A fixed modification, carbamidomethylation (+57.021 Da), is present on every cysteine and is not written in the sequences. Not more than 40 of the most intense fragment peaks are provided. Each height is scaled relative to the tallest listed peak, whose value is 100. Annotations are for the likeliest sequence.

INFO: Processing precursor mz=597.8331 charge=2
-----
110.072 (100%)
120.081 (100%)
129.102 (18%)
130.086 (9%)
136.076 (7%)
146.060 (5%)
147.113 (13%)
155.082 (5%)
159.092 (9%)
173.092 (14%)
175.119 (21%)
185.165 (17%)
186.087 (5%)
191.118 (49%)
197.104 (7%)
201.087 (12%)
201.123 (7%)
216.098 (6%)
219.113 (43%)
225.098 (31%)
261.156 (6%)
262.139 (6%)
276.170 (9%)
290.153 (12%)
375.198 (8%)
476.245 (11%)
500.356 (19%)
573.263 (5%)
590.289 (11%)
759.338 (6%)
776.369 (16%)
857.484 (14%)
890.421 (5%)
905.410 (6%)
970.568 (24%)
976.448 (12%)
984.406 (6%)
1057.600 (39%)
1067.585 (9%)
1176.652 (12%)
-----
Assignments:
ion	m/z
imm. H	110.072
y1	175.119
a2	197.104
b2	225.098
y4	500.356
y7	857.484
y8	970.568
y9	1057.600
Matches: {"HSLNQDLLVR": "99%"}
Molecular formula: C51H87N17O16
Explained intensity: 36%
Bond coverage: 5 of 9
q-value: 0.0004

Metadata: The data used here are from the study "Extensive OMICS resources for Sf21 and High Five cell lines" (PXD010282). Species in the dataset: Spodoptera frugiperda and Trichoplusia ni. Sample conditions: strain: Sf21; material: cells; extract: tryptic peptides, high pH reversed-phase prefractionated; method: MaxQuant Andromeda peak list, HCD FTMS. Digest: trypsin. The software merged each recognised isotope cluster into one peak at charge 1.